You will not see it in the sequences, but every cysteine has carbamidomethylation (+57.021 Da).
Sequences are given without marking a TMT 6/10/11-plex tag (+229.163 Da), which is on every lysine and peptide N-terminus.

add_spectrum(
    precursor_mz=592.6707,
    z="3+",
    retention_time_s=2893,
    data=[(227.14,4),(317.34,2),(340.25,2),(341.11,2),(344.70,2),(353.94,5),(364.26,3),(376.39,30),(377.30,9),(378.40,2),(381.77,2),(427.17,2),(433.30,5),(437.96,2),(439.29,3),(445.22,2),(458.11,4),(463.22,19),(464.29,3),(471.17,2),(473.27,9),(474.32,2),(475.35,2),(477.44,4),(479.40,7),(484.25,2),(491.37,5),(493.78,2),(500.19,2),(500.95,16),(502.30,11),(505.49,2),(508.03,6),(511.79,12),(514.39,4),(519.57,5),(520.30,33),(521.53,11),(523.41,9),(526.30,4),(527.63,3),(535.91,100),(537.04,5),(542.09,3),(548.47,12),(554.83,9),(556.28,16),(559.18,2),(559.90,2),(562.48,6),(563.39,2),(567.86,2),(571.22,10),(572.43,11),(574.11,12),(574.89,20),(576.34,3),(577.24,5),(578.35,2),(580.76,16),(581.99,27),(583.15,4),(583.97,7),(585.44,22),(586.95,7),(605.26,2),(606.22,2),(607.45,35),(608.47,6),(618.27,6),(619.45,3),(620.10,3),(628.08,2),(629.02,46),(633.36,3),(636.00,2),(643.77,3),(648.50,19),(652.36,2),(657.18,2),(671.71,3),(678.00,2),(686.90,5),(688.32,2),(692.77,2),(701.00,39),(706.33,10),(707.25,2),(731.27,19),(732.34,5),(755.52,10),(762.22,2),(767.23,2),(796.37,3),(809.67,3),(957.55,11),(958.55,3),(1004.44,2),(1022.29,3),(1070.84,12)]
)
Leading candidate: EVCIPEIVSGSK, probability 99%
Modifications: only the fixed ones | Formula: C72[13C]8H136N16[15N]2O24S | Share of listed intensity explained: 54% | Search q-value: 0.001 | Source protein: Storkhead-box protein 2 (STOX2, Q9P2F5) | Position in protein: 553-564
Ions assigned: y_1 at 376.39; y_1 13C at 377.30; y_2 at 463.22; y_2 13C at 464.29; y_3-H2O at 502.30; y_3 at 520.30; y_8(2+) at 523.41; b_7(2+) at 535.91; b_8(2+) at 585.44; y_4 at 607.45; y_4 13C at 608.47; b_3 at 618.27; b_3 13C at 619.45; b_9(2+) at 629.02; b_10-H2O(2+) at 648.50; b_11(2+) at 701.00; y_5 at 706.33; y_5 13C at 707.25; b_4 at 731.27; b_4 13C at 732.34; b_6 at 957.55; b_6 13C at 958.55; b_7 at 1070.84

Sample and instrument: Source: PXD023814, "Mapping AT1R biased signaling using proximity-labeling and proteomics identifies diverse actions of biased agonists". Source species: Homo sapiens. Recorded for this sample: material: cells (streptavidin-enriched proximity-labeled proteins); genotype: doxycycline-inducible AT1R-APEX overexpression; extract: biotin-streptavidin enrichment; method: TMT multiplexed labeling, Orbitrap. The protein sample was treated with trypsin for digestion. The data were collected using CID fragmentation. MS2 resolution: low (0.5 m/z tolerance).